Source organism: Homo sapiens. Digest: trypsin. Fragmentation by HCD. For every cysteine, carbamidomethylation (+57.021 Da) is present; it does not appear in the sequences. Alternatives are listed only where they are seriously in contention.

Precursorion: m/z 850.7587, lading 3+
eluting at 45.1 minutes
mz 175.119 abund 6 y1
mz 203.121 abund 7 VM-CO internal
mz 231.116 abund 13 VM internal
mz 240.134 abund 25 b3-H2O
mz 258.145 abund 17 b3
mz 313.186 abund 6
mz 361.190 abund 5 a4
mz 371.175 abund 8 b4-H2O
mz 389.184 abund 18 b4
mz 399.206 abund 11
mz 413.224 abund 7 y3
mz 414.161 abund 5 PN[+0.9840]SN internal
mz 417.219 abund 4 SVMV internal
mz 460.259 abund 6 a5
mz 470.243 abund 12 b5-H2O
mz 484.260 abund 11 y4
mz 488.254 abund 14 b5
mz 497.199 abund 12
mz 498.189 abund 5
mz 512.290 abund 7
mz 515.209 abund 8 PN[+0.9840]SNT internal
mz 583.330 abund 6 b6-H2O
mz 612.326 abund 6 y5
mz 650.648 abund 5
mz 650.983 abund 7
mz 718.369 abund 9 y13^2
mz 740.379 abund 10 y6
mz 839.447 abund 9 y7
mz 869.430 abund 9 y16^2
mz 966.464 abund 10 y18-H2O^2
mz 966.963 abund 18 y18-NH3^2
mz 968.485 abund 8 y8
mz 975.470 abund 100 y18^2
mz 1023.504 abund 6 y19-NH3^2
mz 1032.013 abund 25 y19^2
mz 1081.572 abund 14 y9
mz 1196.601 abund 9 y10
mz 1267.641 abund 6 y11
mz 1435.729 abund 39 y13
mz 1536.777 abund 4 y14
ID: ASVMVLPN[+0.9840]SNTPAADLEVQQATHR
ID confidence: 95%
Explained intensity: 89%
Backbone bonds with an ion: 17 of 23
Protein match: Ataxin-1 (ATXN1, P54253)
Location: 380-403
Organism: Homo sapiens
Observed mass: 2549.254 Da
Order not fixed by the main ion series: A1-V3, P7-N8, S9-N10, P12-A13, T22-H23